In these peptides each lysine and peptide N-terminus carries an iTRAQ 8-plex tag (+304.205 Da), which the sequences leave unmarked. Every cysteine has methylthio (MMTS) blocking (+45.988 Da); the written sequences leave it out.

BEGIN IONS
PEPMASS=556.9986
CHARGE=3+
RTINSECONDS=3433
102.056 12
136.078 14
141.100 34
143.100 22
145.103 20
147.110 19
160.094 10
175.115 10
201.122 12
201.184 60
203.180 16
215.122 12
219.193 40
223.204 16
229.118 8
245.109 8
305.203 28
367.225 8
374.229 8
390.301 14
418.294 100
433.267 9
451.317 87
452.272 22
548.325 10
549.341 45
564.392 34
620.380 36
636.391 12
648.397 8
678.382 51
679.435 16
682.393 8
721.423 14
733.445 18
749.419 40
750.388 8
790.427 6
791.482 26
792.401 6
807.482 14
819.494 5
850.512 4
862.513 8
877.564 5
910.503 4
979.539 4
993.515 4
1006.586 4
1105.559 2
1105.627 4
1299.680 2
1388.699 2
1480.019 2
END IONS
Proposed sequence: LMAEIQDLK
Match probability: 0.99
Molecular formula: C60[13C]14H129N17[15N]2O21S
Calculated mass: 1667.9742 Da
Mass error: -0.1 ppm
Explained intensity: 47%
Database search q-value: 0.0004
Neutral mass: 1667.974 Da
Stretches of unproven order: none
Annotation: 451.32 (y(1)); 564.39 (y(2)); 679.44 (y(3)); 807.48 (y(4)); 418.29 (b(1)); 549.34 (b(2)); 620.38 (b(3)); 749.42 (b(4)); 862.51 (b(5)); 452.27 (y(5)-NH3^2); 390.30 (a(1)); 721.42 (a(4)); 201.12 (int(DL-CO)); 229.12 (int(DL)); 102.06 (Imm-E)

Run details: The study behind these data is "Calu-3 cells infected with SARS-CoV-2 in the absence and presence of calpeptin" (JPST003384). The material is from Homo sapiens. Conditions of this sample: strain: Calu-3; material: cells. Proteolysis: trypsin. The peptides were measured on TripleTOF 5600.